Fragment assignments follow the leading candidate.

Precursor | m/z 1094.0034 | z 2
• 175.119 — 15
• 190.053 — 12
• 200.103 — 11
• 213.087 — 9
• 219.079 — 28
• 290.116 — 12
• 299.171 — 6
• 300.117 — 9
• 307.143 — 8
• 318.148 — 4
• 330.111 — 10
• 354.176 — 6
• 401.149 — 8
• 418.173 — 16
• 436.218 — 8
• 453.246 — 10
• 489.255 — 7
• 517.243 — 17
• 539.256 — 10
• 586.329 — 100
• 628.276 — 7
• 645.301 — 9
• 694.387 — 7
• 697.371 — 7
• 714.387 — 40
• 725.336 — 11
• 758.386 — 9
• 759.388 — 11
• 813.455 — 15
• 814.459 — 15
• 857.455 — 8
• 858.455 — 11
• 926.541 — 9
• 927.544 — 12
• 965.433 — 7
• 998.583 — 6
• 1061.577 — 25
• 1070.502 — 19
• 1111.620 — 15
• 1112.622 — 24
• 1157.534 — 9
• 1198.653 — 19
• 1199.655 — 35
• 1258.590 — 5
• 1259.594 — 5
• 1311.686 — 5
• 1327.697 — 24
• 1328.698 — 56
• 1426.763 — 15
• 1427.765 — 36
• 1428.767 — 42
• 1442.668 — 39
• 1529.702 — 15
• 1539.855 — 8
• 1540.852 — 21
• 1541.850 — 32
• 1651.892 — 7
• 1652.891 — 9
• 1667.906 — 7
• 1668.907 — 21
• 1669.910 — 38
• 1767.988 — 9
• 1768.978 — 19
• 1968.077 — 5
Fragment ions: 175.119 = y1 | 539.256 = y4 | 725.336 = y5 | 1070.502 = y8 | 1157.534 = y9 | 1258.590 = y10 | 1442.668 = y12 | 1529.702 = y13 | 965.433 = y17^2 | 1259.594 = y10 iso1
First choice: LGSPDSTSPSTSPTFWNYSR
P(correct): 90%
PTMs: none | Share of listed intensity explained: 13% | Bonds covered: 9 of 19 | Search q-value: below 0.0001 | Protein's organism: Mus musculus | Precursor neutral mass: 2185.992 Da | Order taken from the database: L1-S3, P4-T7, P9-S10, P13-F15, N17-S19

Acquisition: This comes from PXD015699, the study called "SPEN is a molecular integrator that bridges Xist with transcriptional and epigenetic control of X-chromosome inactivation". This one is from Mus musculus. Recorded for this sample: material: nuclear extract; extract: GFP-trap immunoprecipitate. Peptides were generated by digestion with trypsin. Fragmentation by HCD; spectra measured on Q Exactive HF-X.